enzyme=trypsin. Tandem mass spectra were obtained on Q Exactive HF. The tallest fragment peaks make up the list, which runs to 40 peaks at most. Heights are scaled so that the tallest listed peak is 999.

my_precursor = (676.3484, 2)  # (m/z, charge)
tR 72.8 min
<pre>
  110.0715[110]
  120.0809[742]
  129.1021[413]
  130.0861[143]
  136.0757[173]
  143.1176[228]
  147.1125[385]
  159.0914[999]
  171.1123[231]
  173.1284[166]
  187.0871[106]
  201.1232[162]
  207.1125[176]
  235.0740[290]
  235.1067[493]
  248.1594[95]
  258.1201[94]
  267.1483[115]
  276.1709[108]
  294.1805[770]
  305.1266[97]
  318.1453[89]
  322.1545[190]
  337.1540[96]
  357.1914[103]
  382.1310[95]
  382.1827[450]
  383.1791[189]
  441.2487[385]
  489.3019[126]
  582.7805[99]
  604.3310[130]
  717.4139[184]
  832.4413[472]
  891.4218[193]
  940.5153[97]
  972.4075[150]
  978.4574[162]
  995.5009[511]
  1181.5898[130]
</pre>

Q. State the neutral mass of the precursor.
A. First m/z − 1.00728, then × 2: 1350.682 Da.

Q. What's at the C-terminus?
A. The residue is lysine (K).

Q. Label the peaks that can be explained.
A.
y1-H2O+	129.1021
y1-NH3+	130.0861
Y immonium	136.0757
a2+	143.1176
y1+	147.1125
W immonium	159.0914
b2+	171.1123
b3+	357.1914
y4+	489.3019
y9-NH3++	582.7805
y5+	604.3310
y6+	717.4139
y7+	832.4413
y8+	995.5009
y9+	1181.5898

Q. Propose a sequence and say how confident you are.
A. VAWYDIDTLQK [almost certain, 99%]

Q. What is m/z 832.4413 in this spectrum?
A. The signal at m/z 832.4413 corresponds to y7+, namely the last 7 residues (DIDTLQK), charge 1+.

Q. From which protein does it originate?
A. Glucosidase II subunit alpha (A0A7M6URH4), residues 757 to 767.

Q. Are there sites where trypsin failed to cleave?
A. None were missed.

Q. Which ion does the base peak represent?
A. Peak at m/z 159.0914, assigned W immonium: the immonium ion of tryptophan.